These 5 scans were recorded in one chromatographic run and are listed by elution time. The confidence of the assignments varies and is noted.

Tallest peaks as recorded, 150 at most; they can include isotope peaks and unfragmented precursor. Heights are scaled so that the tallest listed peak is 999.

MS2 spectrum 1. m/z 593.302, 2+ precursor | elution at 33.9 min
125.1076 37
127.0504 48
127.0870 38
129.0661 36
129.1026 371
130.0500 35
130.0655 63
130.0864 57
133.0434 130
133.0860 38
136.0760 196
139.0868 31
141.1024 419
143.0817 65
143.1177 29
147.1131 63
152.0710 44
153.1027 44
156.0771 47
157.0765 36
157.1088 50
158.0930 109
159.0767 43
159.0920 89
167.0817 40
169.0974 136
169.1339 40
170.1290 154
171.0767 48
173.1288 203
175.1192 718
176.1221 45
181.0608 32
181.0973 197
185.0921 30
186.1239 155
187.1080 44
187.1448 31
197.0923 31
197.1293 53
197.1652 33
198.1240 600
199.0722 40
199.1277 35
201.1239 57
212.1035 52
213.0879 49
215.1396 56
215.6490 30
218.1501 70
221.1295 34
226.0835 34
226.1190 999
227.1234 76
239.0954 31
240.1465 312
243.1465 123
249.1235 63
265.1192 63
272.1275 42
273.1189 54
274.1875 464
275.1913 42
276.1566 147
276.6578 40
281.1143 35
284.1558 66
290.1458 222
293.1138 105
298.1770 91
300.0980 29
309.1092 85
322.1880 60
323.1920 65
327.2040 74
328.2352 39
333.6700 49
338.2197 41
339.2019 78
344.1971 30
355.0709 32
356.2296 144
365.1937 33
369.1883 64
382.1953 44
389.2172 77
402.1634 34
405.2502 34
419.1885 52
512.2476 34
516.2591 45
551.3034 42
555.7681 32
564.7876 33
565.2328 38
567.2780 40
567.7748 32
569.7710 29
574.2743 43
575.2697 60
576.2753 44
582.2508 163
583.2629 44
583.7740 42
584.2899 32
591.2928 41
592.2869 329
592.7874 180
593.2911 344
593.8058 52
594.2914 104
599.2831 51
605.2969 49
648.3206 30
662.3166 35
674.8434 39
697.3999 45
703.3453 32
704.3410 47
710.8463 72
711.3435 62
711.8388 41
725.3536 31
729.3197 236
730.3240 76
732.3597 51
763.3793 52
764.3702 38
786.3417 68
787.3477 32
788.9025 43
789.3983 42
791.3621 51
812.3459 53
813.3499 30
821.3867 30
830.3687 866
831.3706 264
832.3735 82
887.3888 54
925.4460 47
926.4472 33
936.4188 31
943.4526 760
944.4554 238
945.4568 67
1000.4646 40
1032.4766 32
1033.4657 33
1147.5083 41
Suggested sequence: GK(cam)ITFYEDR (45%) or (cam)-GKITFYEDR (30%) or something unlisted (25%)
The site of the modification is ambiguous.
Interpreted peaks (top candidate): 136.0760 is immonium Y, 157.1088 is y(1)-H2O+, 158.0930 is y(1)-NH3+, 175.1192 is y(1)+, 176.1221 is y(1)+ isotope, 187.1448 is IT-CO internal, 197.1293 is IT-H2O internal, 215.1396 is IT internal, 221.1295 is TF-CO internal, 226.1190 is b(2)-NH3+, 227.1234 is b(2)-NH3+ isotope, 243.1465 is b(2)+, 249.1235 is TF internal, 265.1192 is YE-CO internal, 273.1189 is y(2)-NH3+, 290.1458 is y(2)+, 293.1138 is YE internal, 328.2352 is a(3)+, 338.2197 is b(3)-H2O+, 339.2019 is b(3)-NH3+, 356.2296 is b(3)+, 402.1634 is y(3)-NH3+, 419.1885 is y(3)+, 564.7876 is y(8)++, 582.2508 is y(4)+, 584.2899 is p-H2O++, 729.3197 is y(5)+, 730.3240 is y(5)+ isotope, 830.3687 is y(6)+, 831.3706 is y(6)+ isotope, 832.3735 is y(6)+ 2nd isotope, 925.4460 is y(7)-H2O+, 926.4472 is y(7)-H2O+ isotope, 943.4526 is y(7)+, 944.4554 is y(7)+ isotope, 945.4568 is y(7)+ 2nd isotope

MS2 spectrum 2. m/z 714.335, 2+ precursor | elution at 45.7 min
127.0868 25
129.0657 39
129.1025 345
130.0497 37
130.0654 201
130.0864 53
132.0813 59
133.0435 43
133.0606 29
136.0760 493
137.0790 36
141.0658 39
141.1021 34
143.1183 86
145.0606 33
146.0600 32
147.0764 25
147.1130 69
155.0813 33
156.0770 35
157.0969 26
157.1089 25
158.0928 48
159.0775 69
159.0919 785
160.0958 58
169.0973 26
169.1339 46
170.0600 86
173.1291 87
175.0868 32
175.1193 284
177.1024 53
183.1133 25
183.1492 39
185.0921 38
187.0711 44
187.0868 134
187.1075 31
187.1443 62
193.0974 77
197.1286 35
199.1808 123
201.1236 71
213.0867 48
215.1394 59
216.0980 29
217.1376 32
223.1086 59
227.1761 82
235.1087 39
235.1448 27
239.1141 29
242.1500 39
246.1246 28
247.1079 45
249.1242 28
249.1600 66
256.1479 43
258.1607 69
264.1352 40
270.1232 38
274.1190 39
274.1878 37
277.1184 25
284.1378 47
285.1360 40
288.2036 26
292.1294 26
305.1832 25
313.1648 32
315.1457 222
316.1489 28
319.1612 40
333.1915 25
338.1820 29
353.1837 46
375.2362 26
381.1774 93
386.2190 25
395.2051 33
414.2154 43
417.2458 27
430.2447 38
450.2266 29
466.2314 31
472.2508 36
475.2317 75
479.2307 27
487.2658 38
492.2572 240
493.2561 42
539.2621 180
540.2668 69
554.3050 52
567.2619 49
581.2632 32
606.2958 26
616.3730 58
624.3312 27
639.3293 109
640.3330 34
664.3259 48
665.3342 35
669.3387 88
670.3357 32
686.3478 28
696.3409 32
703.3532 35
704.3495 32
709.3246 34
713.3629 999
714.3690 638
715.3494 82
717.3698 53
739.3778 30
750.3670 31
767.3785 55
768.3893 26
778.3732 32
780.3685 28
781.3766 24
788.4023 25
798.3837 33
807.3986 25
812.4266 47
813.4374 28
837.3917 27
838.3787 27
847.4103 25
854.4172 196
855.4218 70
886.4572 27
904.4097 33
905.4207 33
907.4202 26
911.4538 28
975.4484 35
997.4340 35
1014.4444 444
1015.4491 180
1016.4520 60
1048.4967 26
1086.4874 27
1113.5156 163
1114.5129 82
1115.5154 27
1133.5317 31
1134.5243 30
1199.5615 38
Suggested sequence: GAWVC(cam)SQFPGYR (99%)
Matched intensity: 37%
Species: Homo sapiens
Cleavage: one end was not made by the enzyme
Residues whose order the peaks leave open: G1-A2
Interpreted peaks: 127.0868 is PG-CO internal, 129.0657 is b(2)+, 133.0435 is immonium C(cam), 136.0760 is immonium Y, 137.0790 is immonium Y isotope, 155.0813 is PG internal, 157.1089 is y(1)-H2O+, 158.0928 is y(1)-NH3+, 159.0919 is immonium W, 160.0958 is immonium W isotope, 175.1193 is y(1)+, 216.0980 is SQ internal, 315.1457 is b(3)+, 316.1489 is b(3)+ isotope, 338.1820 is y(2)+, 386.2190 is a(4)+, 395.2051 is y(3)+, 414.2154 is b(4)+, 475.2317 is y(4)-NH3+, 492.2572 is y(4)+, 493.2561 is y(4)+ isotope, 639.3293 is y(5)+, 640.3330 is y(5)+ isotope, 750.3670 is y(6)-NH3+, 767.3785 is y(6)+, 837.3917 is y(7)-NH3+, 854.4172 is y(7)+, 855.4218 is y(7)+ isotope, 997.4340 is y(8)-NH3+, 1014.4444 is y(8)+, 1015.4491 is y(8)+ isotope, 1016.4520 is y(8)+ 2nd isotope, 1113.5156 is y(9)+, 1114.5129 is y(9)+ isotope, 1115.5154 is y(9)+ 2nd isotope

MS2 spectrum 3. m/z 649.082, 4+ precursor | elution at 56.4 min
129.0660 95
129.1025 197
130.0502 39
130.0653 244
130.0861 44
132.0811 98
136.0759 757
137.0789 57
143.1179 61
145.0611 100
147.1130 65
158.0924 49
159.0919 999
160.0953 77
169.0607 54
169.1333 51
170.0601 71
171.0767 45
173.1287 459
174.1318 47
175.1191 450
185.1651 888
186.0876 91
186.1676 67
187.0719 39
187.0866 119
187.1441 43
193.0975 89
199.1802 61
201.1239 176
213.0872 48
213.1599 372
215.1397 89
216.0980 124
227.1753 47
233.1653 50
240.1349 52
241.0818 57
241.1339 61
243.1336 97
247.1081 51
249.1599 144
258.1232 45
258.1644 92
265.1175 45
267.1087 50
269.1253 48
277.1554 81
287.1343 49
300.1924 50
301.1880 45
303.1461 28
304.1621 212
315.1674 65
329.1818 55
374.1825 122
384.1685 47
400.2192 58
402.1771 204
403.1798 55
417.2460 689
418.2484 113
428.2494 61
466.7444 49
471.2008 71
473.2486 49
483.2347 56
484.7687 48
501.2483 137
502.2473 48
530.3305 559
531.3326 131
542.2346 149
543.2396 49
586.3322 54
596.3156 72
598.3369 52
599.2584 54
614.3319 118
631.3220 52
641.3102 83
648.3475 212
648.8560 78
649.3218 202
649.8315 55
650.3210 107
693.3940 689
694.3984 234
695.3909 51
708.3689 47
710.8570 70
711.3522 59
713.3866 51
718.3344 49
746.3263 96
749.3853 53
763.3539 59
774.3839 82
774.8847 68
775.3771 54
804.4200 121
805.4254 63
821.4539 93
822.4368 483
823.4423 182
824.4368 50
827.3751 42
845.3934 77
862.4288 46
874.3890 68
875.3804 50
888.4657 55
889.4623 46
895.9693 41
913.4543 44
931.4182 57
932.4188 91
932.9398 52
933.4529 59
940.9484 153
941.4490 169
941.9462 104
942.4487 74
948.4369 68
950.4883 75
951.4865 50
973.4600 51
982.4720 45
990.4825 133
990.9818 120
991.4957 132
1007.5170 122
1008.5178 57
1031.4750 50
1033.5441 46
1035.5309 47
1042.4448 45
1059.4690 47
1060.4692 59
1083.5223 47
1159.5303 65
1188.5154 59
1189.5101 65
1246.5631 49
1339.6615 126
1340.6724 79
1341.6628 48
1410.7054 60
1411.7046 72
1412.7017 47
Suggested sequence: VLSGAWVGFEHAGFQGQQ(deam)YILER (75%) or VLSGAWVGFEHAGFQGQ(deam)QYILER (20%)
The site of the modification is ambiguous.
Species: Homo sapiens
Interpreted peaks (top candidate): 129.0660 is GA internal, 136.0759 is immonium Y, 137.0789 is immonium Y isotope, 145.0611 is SG internal, 158.0924 is y(1)-NH3+, 159.0919 is immonium W, 160.0953 is immonium W isotope, 173.1287 is LS-CO internal, 174.1318 is LS-CO internal isotope, 175.1191 is y(1)+, 185.1651 is a(2)+, 186.0876 is QG internal, 186.1676 is a(2)+ isotope, 199.1802 is IL-CO internal, 201.1239 is LS internal, 213.1599 is b(2)+, 215.1397 is LE-CO internal, 216.0980 is SGA internal, 227.1753 is IL internal, 243.1336 is LE internal, 249.1599 is YI-CO internal, 258.1232 is AW internal, 267.1087 is EH internal, 277.1554 is YI internal, 287.1343 is y(2)-NH3+, 300.1924 is b(3)+, 304.1621 is y(2)+, 329.1818 is LSGA internal, 400.2192 is y(3)-NH3+, 402.1771 is SGAW internal, 403.1798 is SGAW internal isotope, 417.2460 is y(3)+, 418.2484 is y(3)+ isotope, 428.2494 is b(5)+, 466.7444 is y(7)-H2O++, 471.2008 is GFEH internal, 530.3305 is y(4)+, 531.3326 is y(4)+ isotope, 586.3322 is a(6)+, 596.3156 is b(6)-H2O+, 614.3319 is b(6)+, 693.3940 is y(5)+, 694.3984 is y(5)+ isotope, 695.3909 is b(7)-H2O+, 774.3839 is y(13)++, 774.8847 is y(13)++ isotope, 804.4200 is y(6)-H2O+, 805.4254 is y(6)-H2O+ isotope, 822.4368 is y(6)+, 823.4423 is y(6)+ isotope, 940.9484 is y(16)++, 941.4490 is y(16)++ isotope, 941.9462 is y(16)++ 2nd isotope, 942.4487 is y(16)++ 3rd isotope, 950.4883 is y(7)+, 951.4865 is y(7)+ isotope, 990.4825 is y(17)++, 990.9818 is y(17)++ isotope, 1007.5170 is y(8)+, 1008.5178 is y(8)+ isotope, 1083.5223 is y(18)++, 1339.6615 is y(11)+, 1340.6724 is y(11)+ isotope, 1410.7054 is y(12)+, 1411.7046 is y(12)+ isotope, 1412.7017 is y(12)+ 2nd isotope

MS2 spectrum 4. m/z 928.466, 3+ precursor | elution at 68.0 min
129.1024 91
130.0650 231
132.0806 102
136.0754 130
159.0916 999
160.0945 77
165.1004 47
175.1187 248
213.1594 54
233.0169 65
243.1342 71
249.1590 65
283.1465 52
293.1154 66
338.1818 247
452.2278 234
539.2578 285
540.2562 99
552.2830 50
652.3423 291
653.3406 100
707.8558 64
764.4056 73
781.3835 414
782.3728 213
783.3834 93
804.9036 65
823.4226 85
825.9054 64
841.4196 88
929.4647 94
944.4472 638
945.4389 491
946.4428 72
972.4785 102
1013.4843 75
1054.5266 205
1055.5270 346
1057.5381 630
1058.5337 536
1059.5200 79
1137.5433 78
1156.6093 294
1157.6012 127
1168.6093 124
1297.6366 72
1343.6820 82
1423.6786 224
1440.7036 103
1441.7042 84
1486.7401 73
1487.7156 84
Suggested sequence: FNEIHSLN(deam)VLEGSWVLYELSNYR (85%) or FN(deam)EIHSLNVLEGSWVLYELSNYR (5%)
The site of the modification is ambiguous.
Matched intensity: 69%
Species: Homo sapiens
Residues whose order the peaks leave open: F1-L7, N8-V9, G12-W14
Interpreted peaks (top candidate): 136.0754 is immonium Y, 159.0916 is immonium W, 160.0945 is immonium W isotope, 175.1187 is y(1)+, 213.1594 is VL internal, 243.1342 is EI internal, 293.1154 is YE internal, 338.1818 is y(2)+, 452.2278 is y(3)+, 539.2578 is y(4)+, 540.2562 is y(4)+ isotope, 652.3423 is y(5)+, 653.3406 is y(5)+ isotope, 781.3835 is y(6)+, 823.4226 is b(7)-H2O+, 841.4196 is b(7)+, 944.4472 is y(7)+, 1055.5270 is b(9)+, 1057.5381 is y(8)+, 1058.5337 is y(8)+ isotope, 1156.6093 is y(9)+, 1168.6093 is b(10)+, 1297.6366 is b(11)+, 1423.6786 is b(13)-H2O+, 1486.7401 is y(12)+

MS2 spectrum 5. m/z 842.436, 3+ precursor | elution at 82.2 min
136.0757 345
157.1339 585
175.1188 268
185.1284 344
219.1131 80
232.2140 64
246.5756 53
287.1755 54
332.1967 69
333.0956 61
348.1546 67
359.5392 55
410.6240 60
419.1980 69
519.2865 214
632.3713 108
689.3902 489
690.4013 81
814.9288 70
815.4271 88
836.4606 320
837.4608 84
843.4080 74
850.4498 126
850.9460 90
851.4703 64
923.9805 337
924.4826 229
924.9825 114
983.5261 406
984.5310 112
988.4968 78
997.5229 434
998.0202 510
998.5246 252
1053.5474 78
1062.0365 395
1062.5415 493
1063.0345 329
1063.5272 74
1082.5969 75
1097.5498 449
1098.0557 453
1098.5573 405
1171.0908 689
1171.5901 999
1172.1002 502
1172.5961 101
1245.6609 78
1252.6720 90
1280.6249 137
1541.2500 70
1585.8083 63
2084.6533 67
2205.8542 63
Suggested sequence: unknown

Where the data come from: Origin (species): Homo sapiens. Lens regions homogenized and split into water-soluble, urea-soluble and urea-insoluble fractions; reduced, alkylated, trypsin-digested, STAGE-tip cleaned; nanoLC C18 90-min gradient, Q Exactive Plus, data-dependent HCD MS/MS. The peptides result from digestion with trypsin. How were the ions fragmented? By HCD.